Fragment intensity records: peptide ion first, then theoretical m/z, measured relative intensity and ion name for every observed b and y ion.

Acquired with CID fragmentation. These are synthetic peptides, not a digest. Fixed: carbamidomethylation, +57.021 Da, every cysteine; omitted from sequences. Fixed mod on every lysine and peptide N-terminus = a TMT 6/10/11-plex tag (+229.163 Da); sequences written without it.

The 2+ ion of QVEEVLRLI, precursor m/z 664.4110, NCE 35
[245.19,3] y2
[358.23,33] b1
[401.29,6] y3
[457.30,19] b2
[514.37,8] y4
[542.32,100] b7++
[586.34,40] b3
[598.86,34] b8++
[613.44,43] y5
[715.38,62] b4
[742.48,32] y6
[814.45,58] b5
[871.52,26] y7
[927.53,25] b6
[970.59,41] y8
[1083.64,1] b7

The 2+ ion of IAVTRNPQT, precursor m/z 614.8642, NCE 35
[248.12,18] y2
[343.25,30] b1
[345.18,8] y3
[358.69,4] y6++
[385.76,23] b5++
[408.22,3] y7++
[414.29,23] b2
[442.78,68] b6++
[443.74,7] y8++
[459.22,6] y4
[491.31,10] b7++
[513.36,28] b3
[555.34,100] b8++
[716.37,21] y6
[770.51,10] b5
[815.44,21] y7
[884.55,13] b6
[886.47,68] y8
[981.60,10] b7

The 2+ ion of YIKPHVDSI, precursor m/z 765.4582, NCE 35
[393.23,5] b1
[506.32,4] b2
[549.35,17] b5++
[570.29,1] y5
[598.88,11] b6++
[656.39,100] b7++
[667.34,11] y6
[699.91,7] b8++
[863.58,16] b3
[1024.60,4] y7
[1137.68,3] y8

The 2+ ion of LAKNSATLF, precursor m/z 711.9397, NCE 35
[343.25,4] b1
[414.29,3] b2
[443.30,6] b4++
[486.82,14] b5++
[522.33,32] b6++
[572.86,100] b7++
[629.40,58] b8++
[771.55,3] b3
[885.59,2] b4
[972.62,2] b5
[1009.59,3] y7
[1043.66,3] b6
[1080.63,9] y8
[1144.71,2] b7

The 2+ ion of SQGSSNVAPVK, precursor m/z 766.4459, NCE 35
[317.20,6] b1
[376.28,44] y1
[445.26,11] b2
[472.29,2] y7++
[475.34,5] y2
[502.28,6] b3
[515.81,2] y8++
[572.40,100] y3
[589.31,11] b4
[608.35,1] y10++
[643.43,66] y4
[676.35,17] b5
[742.50,20] y5
[790.39,30] b6
[856.55,12] y6
[889.46,51] b7
[943.58,15] y7
[960.49,89] b8
[1030.61,7] y8
[1057.55,4] b9
[1087.63,10] y9
[1156.62,22] b10
[1215.69,5] y10

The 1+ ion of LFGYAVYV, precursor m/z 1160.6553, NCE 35
[343.25,2] b1
[490.32,6] b2
[547.34,8] b3
[614.32,1] y5
[671.34,3] y6
[710.41,27] b4
[781.44,60] b5
[880.51,100] b6
[1043.58,67] b7

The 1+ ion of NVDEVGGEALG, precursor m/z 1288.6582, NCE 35
[443.28,6] b2
[558.31,48] b3
[687.35,40] b4
[786.42,41] b5
[843.44,17] b6
[900.46,16] b7
[1029.51,83] b8
[1100.54,92] b9
[1213.63,100] b10